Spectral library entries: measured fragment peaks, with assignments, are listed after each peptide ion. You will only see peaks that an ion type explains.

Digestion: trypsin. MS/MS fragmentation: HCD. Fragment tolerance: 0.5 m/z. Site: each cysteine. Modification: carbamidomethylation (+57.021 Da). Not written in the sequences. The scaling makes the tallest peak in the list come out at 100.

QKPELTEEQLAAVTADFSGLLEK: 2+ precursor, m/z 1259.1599
[1691.75,20] = y_16
[1562.69,19] = y_15
[1434.72,47] = y_14
[1322.51,26] = y_13 M+1
[1321.60,70] = y_13
[1251.09,24] = precursor-NH3++
[1180.51,25] = y_11 M+1
[1179.54,34] = y_11
[1081.53,42] = y_10 M+1
[1080.49,100] = y_10
[1065.54,22] = b_9-H2O
[979.46,23] = y_9
[908.42,31] = y_8
[794.37,23] = y_7 M+1
[793.43,62] = y_7
[646.32,48] = y_6
[579.20,25] = b_5-NH3
[559.23,38] = y_5
[389.13,30] = y_3
[258.08,34] = y_2-H2O
[239.07,66] = b_2-H2O
Confidence: 0.99